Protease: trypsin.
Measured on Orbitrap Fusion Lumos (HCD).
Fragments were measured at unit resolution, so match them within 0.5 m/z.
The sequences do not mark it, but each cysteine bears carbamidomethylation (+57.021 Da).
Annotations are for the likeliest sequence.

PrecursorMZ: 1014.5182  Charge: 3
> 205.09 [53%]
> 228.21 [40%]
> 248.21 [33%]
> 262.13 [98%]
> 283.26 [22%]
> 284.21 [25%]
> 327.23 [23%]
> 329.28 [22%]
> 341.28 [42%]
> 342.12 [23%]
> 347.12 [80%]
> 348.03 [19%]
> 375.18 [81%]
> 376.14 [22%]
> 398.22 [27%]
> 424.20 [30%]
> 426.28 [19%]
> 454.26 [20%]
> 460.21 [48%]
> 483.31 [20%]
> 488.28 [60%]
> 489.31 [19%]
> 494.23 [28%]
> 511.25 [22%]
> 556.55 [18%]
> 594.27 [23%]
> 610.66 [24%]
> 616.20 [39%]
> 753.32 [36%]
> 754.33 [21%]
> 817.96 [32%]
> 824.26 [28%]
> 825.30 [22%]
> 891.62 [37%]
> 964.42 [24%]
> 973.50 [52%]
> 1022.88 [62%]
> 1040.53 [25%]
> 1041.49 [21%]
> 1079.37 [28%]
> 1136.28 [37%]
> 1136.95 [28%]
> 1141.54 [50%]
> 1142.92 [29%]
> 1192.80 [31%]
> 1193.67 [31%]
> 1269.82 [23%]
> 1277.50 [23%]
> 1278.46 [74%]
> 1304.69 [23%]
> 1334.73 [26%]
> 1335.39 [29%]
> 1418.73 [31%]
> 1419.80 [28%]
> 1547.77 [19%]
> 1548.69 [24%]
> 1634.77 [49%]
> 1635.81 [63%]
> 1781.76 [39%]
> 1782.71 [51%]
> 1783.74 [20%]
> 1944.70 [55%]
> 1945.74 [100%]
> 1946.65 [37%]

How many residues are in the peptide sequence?
27 residues in total.

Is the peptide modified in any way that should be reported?
Yes, as follows: oxidation on M2.

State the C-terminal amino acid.
Residue: arginine (R).

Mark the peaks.
205.09 is b2, 262.13 is y2, 347.12 is a4, 375.18 is y3 or b4, 460.21 is a5, 488.28 is y4, 489.31 is y4 13C, 616.20 is y5, 753.32 is y6, 754.33 is y6 13C, 817.96 is y14++, 891.62 is y15++, 964.42 is y16-NH3++ or y16-H2O++, 1022.88 is y17++, 1040.53 is y9, 1041.49 is y9 13C, 1079.37 is y18++, 1136.28 is y19++, 1141.54 is y10, 1192.80 is y20++, 1277.50 is b23++ or y22++, 1304.69 is y11, 1418.73 is y12, 1419.80 is y12 13C, 1547.77 is y13, 1634.77 is y14, 1781.76 is y15, 1782.71 is y15 13C

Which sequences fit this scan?
GM[Oxidation]GILGLINLVYFSENYTSEAHQILSR (0.99)

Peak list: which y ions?
y2, y4, y5, y6, y9, y10, y11, y12, y13, y14, y15, y17, y18, y19 and y20.

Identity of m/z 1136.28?
The annotation at m/z 1136.28 is y19++, which stands for the last 19 residues (NLVYFSENYTSEAHQILSR), charge 2+.

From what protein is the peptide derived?
ELMO domain-containing protein 2 (ELMOD2, Q8IZ81, Homo sapiens), residues 168 to 194.